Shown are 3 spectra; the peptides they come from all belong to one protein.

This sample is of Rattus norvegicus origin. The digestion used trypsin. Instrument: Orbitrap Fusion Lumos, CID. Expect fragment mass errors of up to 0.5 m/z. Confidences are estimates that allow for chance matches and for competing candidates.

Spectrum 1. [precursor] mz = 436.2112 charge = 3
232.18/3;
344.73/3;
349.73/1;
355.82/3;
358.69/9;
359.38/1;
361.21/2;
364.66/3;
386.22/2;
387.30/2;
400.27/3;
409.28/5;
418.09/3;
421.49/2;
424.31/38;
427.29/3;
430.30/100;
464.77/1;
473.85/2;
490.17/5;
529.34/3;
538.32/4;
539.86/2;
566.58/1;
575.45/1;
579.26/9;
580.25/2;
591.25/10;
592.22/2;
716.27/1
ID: [+229.1629]-FSDHTEEGR (prob. 99%)
Assigned peaks:
- 232.18: y2
- 355.82: y6-H2O^2
- 358.69: b4^2
- 361.21: y3
- 364.66: y6^2
- 400.27: b5-H2O^2
- 409.28: b5^2
- 430.30: parent-H2O^3
- 490.17: y4
- 529.34: b7-H2O^2
- 538.32: b7^2
- 579.26: b3
- 580.25: b3 isotope
- 591.25: y5
- 592.22: y5 isotope

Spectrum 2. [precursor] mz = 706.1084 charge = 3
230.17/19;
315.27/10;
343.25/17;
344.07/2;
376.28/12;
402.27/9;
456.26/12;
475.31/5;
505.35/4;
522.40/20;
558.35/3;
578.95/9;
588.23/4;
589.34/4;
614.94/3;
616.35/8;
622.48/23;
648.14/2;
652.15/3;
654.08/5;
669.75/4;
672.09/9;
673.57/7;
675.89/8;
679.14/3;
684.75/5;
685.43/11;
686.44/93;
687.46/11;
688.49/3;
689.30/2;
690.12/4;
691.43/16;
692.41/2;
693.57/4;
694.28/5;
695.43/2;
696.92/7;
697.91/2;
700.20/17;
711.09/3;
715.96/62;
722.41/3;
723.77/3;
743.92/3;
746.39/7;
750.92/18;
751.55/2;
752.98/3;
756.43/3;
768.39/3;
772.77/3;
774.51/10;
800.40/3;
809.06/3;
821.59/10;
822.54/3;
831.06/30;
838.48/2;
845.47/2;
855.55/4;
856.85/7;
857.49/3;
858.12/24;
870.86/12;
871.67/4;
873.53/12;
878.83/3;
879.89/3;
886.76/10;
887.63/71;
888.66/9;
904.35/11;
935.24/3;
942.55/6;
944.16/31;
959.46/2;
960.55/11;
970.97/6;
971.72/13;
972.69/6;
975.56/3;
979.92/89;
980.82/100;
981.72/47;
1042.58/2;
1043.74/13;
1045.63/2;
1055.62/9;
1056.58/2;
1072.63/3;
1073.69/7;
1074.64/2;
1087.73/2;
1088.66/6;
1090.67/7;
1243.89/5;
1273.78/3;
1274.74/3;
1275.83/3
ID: [+229.1629]-ILC[+57.0215]GTVSIK[+229.1629]PNVK[+229.1629] (prob. 99%)
Assigned peaks:
- 315.27: a1
- 343.25: b1
- 376.28: y1
- 456.26: b2
- 475.31: y2
- 522.40: y5^2
- 578.95: y6^2
- 589.34: y3
- 616.35: b3
- 622.48: y7^2
- 672.09: y8^2
- 686.44: y4
- 687.46: y4 isotope
- 700.20: parent-H2O^3
- 715.96: b9^2
- 750.92: y10^2
- 756.43: b5-H2O
- 774.51: b5
- 821.59: b11^2
- 831.06: y11^2
- 870.86: b12^2
- 873.53: b6
- 887.63: y12^2
- 942.55: b7-H2O
- 960.55: b7
- 1043.74: y5
- 1055.62: b8-H2O
- 1056.58: b8-H2O isotope
- 1073.69: b8
- 1074.64: b8 isotope
- 1243.89: y7

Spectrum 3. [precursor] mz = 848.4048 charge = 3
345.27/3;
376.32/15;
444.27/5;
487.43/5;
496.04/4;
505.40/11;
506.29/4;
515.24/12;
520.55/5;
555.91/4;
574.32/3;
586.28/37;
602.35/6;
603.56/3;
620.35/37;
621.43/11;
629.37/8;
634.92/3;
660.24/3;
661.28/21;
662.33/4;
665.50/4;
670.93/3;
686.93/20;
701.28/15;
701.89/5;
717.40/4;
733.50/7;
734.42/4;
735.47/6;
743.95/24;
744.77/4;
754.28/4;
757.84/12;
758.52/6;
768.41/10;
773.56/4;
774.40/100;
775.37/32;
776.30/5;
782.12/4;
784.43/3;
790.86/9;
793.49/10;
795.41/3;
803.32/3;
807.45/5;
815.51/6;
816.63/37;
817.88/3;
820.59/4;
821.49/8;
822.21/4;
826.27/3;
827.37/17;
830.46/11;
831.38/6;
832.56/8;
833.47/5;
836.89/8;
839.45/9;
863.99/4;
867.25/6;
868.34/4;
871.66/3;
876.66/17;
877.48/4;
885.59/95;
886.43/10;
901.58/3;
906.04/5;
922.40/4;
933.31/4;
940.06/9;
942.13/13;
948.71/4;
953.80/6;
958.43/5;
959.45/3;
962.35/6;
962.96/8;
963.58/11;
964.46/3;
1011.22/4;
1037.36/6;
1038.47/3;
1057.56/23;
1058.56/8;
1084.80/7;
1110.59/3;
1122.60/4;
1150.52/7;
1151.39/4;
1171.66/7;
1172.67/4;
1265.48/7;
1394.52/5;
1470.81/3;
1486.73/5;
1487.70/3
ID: [+229.1629]-GTC[+57.0215]ILPSVNDM[+15.9949]M[+15.9949]DDIDEK[+229.1629] (prob. 99%)
Assigned peaks:
- 376.32: y1
- 505.40: y2
- 506.29: y2 isotope
- 586.28: b9^2
- 602.35: y3-H2O
- 620.35: y3
- 621.43: y3 isotope
- 629.37: y8^2
- 661.28: b4
- 662.33: b4 isotope
- 686.93: y9^2
- 717.40: b11^2
- 733.50: y4
- 734.42: y4 isotope
- 743.95: y10^2
- 774.40: b5
- 775.37: b5 isotope
- 790.86: b12^2
- 793.49: y11^2
- 830.46: y5-H2O
- 831.38: y5-H2O isotope
- 836.89: y12^2
- 839.45: b13-H2O^2
- 885.59: y13^2
- 942.13: y14^2
- 958.43: b7
- 959.45: b7 isotope
- 963.58: y6
- 964.46: y6 isotope
- 1057.56: b8
- 1058.56: b8 isotope
- 1110.59: y7
- 1171.66: b9
- 1172.67: b9 isotope
- 1486.73: y10
- 1487.70: y10 isotope

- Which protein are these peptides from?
  Flavin-containing monooxygenase 3 (Fmo3, Q9EQ76).

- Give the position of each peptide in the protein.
  FSDHTEEGR (43-51), ILCGTVSIKPNVK (292-304), GTCILPSVNDMMDDIDEK (395-412).

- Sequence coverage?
  40 of 531 residues, which is 8%.